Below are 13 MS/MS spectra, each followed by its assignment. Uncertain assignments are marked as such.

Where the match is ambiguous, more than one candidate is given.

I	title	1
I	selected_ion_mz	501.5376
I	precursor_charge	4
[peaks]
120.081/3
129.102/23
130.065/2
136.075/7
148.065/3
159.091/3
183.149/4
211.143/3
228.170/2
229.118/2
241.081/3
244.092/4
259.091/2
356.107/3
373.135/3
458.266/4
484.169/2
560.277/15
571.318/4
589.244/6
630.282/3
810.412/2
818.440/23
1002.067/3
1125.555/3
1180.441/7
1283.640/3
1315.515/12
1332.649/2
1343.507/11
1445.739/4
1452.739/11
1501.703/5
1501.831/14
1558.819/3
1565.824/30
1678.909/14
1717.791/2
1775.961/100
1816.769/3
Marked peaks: 1775.961 [y15], 1565.824 [y13], 129.102 [y1-H2O], 1678.909 [y14], 1452.739 [y12], 211.143 [b2-NH3], 1002.067 [prec²⁺], 228.170 [b2], 229.118 [internal S[Formyl]I]
Match: VKPLLNS[Formyl]IRHEDELLAK
Conf.: very weak, 30%
Next best: none close

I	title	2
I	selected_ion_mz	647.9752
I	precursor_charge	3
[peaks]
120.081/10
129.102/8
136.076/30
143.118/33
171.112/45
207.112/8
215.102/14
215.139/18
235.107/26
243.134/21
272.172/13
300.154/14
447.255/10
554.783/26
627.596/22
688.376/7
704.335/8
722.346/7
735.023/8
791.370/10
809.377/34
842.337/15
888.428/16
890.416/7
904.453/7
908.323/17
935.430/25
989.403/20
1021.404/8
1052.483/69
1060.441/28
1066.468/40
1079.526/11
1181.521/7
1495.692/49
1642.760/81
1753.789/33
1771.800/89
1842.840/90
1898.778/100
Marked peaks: 1842.840 [y15], 1771.800 [y14], 1642.760 [y13], 1495.692 [y12], 171.112 [b2], 1066.468 [y8], 143.118 [a2], 1753.789 [y14-H2O], 935.430 [y7], 300.154 [b3], 120.081 [immonium F], 129.102 [y1-H2O]
Match: VAEFTTNLMEE[Carbamidomethyl]EEKSK
Conf.: very weak, 10%
Next best: VAEFTTNLMEEE[Carbamidomethyl]EKSK (very weak, 10%); VAEFTTNLMEEEE[Carbamidomethyl]KSK (very weak, 10%); VAEFTTNLME[Carbamidomethyl]EEEKSK (very weak, 10%)
Positional isomers that this scan does not fully resolve.

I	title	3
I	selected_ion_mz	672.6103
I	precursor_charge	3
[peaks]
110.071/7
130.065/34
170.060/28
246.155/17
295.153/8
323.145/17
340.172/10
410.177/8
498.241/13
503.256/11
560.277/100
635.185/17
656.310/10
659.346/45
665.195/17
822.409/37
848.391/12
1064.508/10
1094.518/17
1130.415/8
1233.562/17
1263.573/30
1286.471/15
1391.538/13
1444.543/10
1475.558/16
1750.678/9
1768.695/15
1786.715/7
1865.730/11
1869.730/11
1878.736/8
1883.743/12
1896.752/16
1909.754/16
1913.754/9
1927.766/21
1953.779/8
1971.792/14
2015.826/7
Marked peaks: -
Match: no peptide assigned

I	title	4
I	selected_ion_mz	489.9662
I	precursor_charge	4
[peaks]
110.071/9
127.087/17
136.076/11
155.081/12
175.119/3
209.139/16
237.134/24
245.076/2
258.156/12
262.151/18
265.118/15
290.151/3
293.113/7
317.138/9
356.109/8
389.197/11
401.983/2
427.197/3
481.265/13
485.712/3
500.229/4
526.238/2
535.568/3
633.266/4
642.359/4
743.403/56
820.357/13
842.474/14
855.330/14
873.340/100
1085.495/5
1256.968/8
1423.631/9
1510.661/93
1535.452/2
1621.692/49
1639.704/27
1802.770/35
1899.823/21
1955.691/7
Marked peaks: 1510.661 [y15], 1621.692 [y16-H2O], 1802.770 [y17], 1639.704 [y16], 1899.823 [y18], 262.151 [y2], 127.087 [a2], 265.118 [internal YE-CO], 820.357 [y16²⁺], 155.081 [b2], 136.076 [immonium Y], 110.071 [immonium H], 1423.631 [y14], 293.113 [internal YE], 1085.495 [y10], 427.197 [y12³⁺], 175.119 [y1], 485.712 [prec-NH3⁴⁺], 290.151 [a3]
Match: GPYESGSGHS[Formyl]SGLGHQESR
Conf.: very weak, 35%
Next best: GPYESGSGHSS[Formyl]GLGHQESR (very weak, 35%); GPYESGSGHSSGLGHQES[Formyl]R (very weak, 10%)
Positional isomers that this scan does not fully resolve.

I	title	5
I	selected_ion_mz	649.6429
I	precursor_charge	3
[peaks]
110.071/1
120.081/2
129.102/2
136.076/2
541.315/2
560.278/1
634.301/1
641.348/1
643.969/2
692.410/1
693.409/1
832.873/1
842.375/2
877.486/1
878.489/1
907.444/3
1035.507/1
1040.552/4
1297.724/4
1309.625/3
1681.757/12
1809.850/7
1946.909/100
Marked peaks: 1946.909 [prec], 1681.757 [y14], 1809.850 [y15], 1309.625 [y11], 842.375 [y6], 643.969 [prec-NH3³⁺], 832.873 [y14-NH3²⁺], 110.071 [immonium H]
Match: HKQEDIPISGWAVEC[Carbamidomethyl]R with a sodium ion in place of a proton (+21.982 Da) (unlocalised)
Conf.: very weak, 35%
Next best: none close

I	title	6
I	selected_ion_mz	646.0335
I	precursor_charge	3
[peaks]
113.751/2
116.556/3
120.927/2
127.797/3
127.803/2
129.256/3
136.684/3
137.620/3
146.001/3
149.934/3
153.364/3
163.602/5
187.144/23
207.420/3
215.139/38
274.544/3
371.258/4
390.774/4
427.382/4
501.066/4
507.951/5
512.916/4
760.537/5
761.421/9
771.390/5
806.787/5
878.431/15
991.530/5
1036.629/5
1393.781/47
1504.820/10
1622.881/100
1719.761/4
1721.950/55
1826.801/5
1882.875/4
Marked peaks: -
Match: not identified

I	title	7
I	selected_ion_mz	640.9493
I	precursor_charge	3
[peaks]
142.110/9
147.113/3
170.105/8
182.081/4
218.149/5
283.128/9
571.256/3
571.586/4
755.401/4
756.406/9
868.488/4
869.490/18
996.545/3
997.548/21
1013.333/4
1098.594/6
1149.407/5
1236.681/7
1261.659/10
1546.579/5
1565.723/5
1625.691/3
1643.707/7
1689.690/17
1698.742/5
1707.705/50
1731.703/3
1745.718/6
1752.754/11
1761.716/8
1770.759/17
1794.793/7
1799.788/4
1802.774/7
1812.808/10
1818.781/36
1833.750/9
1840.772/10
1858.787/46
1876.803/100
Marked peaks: -
Match: unassigned

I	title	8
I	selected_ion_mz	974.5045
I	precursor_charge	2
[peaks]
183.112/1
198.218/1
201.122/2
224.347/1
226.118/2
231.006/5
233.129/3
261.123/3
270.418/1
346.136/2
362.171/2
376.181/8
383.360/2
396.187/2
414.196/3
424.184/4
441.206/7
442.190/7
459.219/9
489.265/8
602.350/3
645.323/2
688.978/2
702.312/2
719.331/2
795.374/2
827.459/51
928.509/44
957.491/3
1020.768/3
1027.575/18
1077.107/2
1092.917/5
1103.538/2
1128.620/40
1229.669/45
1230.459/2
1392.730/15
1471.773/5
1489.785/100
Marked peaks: 1489.785 [y13], 827.459 [y7], 1229.669 [y11], 928.509 [y8], 1128.620 [y10], 1027.575 [y9], 1392.730 [y12], 459.219 [b5], 376.181 [y3], 489.265 [y4], 442.190 [b5-NH3], 441.206 [b5-H2O], 1471.773 [y13-H2O], 233.129 [internal PY-CO], 602.350 [y5], 261.123 [internal PY], 226.118 [internal PQ], 362.171 [internal PYT], 1103.538 [b11-H2O], 346.136 [internal SGSN], 719.331 [b7], 702.312 [b7-NH3], 201.122 [b2], 183.112 [b2-H2O]
Match: LSGSNPYTTVTPQIINS[Formyl]K
Conf.: strong, 90%
Next best: none close

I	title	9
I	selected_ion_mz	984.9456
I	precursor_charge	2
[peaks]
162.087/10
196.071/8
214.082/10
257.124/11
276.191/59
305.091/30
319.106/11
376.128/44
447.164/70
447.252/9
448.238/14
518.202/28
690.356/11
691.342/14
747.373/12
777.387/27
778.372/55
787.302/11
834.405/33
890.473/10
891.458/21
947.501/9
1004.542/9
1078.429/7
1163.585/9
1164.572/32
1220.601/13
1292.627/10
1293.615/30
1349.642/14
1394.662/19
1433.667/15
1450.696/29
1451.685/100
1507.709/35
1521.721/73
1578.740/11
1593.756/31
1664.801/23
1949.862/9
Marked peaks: 778.372 [y6], 1164.572 [y9], 1293.615 [y10], 891.458 [y7], 787.302 [b7-H2O], 1004.542 [y8], 1078.429 [b9]
Match: [Carbamyl]-EMGMLAEC[Carbamidomethyl]LLTEIQC[Carbamidomethyl]K
Conf.: very weak, 35%
Next best: none close

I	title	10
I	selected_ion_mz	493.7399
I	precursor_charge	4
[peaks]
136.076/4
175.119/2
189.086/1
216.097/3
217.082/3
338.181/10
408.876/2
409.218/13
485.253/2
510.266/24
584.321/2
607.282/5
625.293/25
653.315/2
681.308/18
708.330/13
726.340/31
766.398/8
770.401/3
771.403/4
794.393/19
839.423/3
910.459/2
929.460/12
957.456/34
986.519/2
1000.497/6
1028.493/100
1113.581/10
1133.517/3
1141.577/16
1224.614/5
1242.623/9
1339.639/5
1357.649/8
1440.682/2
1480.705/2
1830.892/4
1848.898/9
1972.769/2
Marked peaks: 726.340 [y6], 625.293 [y5], 510.266 [y4], 409.218 [y3], 708.330 [y6-H2O], 338.181 [y2], 607.282 [y5-H2O], 136.076 [immonium Y], 839.423 [y7], 1133.517 [b9], 910.459 [y8], 175.119 [y1], 485.253 [internal HIYA]
Match: [Carbamidomethyl]-HEMPPHIYAITDTAYR
Conf.: weak, 55%
Next best: HEMPPH[Carbamidomethyl]IYAITDTAYR (very weak, 5%); HEM[Carbamidomethyl]PPHIYAITDTAYR (very weak, 5%)
Positional isomers that this scan does not fully resolve.

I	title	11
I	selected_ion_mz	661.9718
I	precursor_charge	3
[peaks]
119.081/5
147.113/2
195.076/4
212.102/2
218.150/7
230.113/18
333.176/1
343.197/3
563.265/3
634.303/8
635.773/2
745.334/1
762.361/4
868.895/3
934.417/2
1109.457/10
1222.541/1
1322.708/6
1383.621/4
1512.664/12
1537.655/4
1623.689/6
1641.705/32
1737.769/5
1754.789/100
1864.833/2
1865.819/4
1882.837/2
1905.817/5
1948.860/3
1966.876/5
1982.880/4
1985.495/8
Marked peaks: 1754.789 [y15], 1641.705 [y14], 230.113 [b2], 1512.664 [y13], 1109.457 [b9], 634.303 [y6], 218.150 [y2], 1623.689 [y14-H2O], 1737.769 [y15-NH3], 1865.819 [y16-NH3], 762.361 [y7], 1383.621 [y12], 868.895 [y15-H2O²⁺], 563.265 [y5], 343.197 [b3], 147.113 [y1], 1864.833 [y16-H2O], 1882.837 [y16], 635.773 [y11²⁺], 212.102 [b2-H2O], 1222.541 [b10], 745.334 [y7-NH3], 333.176 [y3]
Match: TQLEELEDELQATEDAK with a sodium ion in place of a proton (+21.982 Da) (unlocalised)
Conf.: strong, 90%
Next best: none close

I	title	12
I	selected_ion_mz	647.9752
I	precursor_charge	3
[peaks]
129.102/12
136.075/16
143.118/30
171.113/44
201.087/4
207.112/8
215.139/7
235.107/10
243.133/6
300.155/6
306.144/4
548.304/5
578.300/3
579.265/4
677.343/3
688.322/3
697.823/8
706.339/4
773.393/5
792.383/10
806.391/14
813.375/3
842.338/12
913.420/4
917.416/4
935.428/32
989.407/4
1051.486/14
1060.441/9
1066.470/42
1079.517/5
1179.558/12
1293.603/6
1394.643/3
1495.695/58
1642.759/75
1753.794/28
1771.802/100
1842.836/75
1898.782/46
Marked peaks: 1771.802 [y14], 1842.836 [y15], 1642.759 [y13], 1495.695 [y12], 171.113 [b2], 1066.470 [y8], 935.428 [y7], 143.118 [a2], 1753.794 [y14-H2O], 806.391 [y6], 129.102 [y1-H2O], 1179.558 [y9], 697.823 [y11²⁺], 300.155 [b3], 1293.603 [y10], 548.304 [y4], 917.416 [y7-H2O], 913.420 [y15-NH3²⁺], 201.087 [internal AE], 1394.643 [y11], 813.375 [y13-NH3²⁺], 677.343 [y5]
Match: VAEFTTNLMEEEE[Carbamidomethyl]KSK
Conf.: weak, 40%
Next best: VAEFTTNLMEEEEK[Carbamidomethyl]SK (very weak, 30%)
Positional isomers that this scan does not fully resolve.

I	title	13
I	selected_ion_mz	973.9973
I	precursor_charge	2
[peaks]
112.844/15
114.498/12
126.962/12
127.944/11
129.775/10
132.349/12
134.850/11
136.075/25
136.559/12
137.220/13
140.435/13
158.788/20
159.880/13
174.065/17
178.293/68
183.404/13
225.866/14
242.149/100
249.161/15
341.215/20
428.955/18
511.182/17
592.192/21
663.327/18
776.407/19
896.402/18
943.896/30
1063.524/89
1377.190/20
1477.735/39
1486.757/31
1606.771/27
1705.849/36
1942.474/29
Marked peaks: 242.149 [b2], 1063.524 [y10], 1477.735 [y14], 1705.849 [y16], 1606.771 [y15], 341.215 [b3]
Match: LQVELDSVTGLLSQS[Formyl]DSK
Conf.: very weak, 10%
Next best: LQVELDSVTGLLSQSDS[Formyl]K (very weak, 10%); LQVELDSVTGLLS[Formyl]QSDSK (very weak, 10%); LQVELDSVT[Formyl]GLLSQSDSK (very weak, 5%)
Positional isomers that this scan does not fully resolve.

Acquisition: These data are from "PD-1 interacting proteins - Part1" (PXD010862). Sample from Mus musculus. The study identifies proteins interacting with the coinhibitory receptor PD-1 in primary mouse CD4+ effector T cells by affinity purification of endogenously Twin-Strep-tagged PD-1 followed by mass spectrometry. Cells from PD-1-OST knock-in mice and from wild-type control mice were left unstimulated or treated with pervanadate for 2, 5 or 15 min, in three independent biological replicates. Proteins were digested with trypsin. The instrument used was Orbitrap Fusion Lumos. Charge deconvolution was applied to those fragments whose charge was readable.